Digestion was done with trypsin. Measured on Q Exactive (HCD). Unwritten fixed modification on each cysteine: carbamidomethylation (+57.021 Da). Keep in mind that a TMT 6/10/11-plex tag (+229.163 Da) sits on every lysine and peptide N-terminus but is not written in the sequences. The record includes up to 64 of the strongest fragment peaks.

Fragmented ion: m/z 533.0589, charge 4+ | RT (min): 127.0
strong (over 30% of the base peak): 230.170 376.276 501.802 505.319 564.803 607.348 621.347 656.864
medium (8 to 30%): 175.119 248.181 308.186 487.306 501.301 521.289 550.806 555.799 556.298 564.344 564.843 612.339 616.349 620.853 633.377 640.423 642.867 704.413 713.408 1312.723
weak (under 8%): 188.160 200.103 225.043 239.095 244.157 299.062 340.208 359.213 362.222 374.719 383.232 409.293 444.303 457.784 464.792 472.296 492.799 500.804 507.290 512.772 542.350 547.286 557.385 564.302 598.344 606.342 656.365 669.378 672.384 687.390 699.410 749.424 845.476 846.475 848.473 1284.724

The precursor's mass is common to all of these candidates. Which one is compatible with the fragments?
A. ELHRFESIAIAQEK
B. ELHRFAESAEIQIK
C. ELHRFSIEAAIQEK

ELHRFESIAIAQEK, labeled A. Count the b and y ions that match: 13 for A, 4 for B and 9 for C.

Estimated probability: 0.99
Annotation:
mz,ion
200.103,AQ internal
230.170,cleaved tag
244.157,y2-H2O++
308.186,y3-H2O++
359.213,b1+
374.719,b4-NH3++
376.276,y1+
383.232,b4++
444.303,a2+
472.296,b2+
487.306,y2-H2O+
492.799,y7-NH3++
505.319,y2+
512.772,b6-NH3++
521.289,b6++
555.799,b7-H2O++
556.298,b7-H2O++ isotope
564.803,b7++
612.339,b8-H2O++
616.349,y3-NH3+
621.347,b8++
633.377,y3+
656.864,b9++
687.390,y4-NH3+
704.413,y4+
713.408,b10++
1284.724,a9+
1312.723,b9+